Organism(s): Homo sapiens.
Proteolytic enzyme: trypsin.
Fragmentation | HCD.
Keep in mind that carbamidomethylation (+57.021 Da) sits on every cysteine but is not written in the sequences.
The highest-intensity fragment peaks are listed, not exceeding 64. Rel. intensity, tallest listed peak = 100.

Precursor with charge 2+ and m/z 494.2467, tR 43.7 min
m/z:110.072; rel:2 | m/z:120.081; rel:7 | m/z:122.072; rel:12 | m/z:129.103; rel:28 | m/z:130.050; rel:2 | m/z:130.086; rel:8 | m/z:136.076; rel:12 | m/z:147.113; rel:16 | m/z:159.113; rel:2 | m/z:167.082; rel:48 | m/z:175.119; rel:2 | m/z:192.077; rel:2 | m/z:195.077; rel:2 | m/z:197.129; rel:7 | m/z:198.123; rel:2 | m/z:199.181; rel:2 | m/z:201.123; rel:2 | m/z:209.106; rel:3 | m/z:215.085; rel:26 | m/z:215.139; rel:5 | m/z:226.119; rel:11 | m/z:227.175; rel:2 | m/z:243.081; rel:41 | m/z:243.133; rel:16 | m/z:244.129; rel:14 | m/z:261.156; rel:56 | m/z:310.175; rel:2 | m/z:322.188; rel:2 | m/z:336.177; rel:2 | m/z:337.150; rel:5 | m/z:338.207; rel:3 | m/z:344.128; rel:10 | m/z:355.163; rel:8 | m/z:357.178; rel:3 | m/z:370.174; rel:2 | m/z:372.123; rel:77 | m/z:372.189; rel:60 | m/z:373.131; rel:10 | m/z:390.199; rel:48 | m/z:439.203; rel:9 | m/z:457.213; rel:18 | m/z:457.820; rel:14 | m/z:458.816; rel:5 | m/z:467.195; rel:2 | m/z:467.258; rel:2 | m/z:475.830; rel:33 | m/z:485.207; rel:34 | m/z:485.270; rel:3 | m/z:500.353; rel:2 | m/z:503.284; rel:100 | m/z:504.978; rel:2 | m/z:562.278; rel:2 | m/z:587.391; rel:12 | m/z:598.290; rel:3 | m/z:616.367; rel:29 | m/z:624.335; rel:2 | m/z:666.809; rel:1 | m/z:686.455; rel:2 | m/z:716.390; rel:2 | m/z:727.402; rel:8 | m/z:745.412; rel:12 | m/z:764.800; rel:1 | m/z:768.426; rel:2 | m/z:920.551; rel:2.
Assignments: [(147.113, "y_1"), (261.156, "y_2"), (390.199, "y_3"), (503.284, "y_4"), (616.367, "y_5"), (745.412, "y_6"), (243.081, "b_2"), (372.123, "b_3"), (485.207, "b_4"), (598.290, "b_5"), (129.103, "y_1-H2O"), (130.086, "y_1-NH3"), (244.129, "y_2-NH3"), (372.189, "y_3-H2O"), (485.270, "y_4-H2O"), (727.402, "y_6-H2O"), (467.195, "b_4-H2O"), (215.085, "a_2"), (344.128, "a_3"), (457.213, "a_4"), (199.181, "internal LL-CO"), (215.139, "internal EL-CO"), (227.175, "internal LL"), (243.133, "internal EL"), (357.178, "internal LEN")]
Plausible peptides: {"[-17.0265]-QMELLENK": 0.99}
Monoisotopic mass: 986.4743 Da
Share of listed intensity explained: 72%
Bonds covered: 6 of 7
Protein: Protein HTATIP2 (HTATIP2, Q9BUP3)
Position in protein: 221-228
Stretches of unproven order: Q1-M2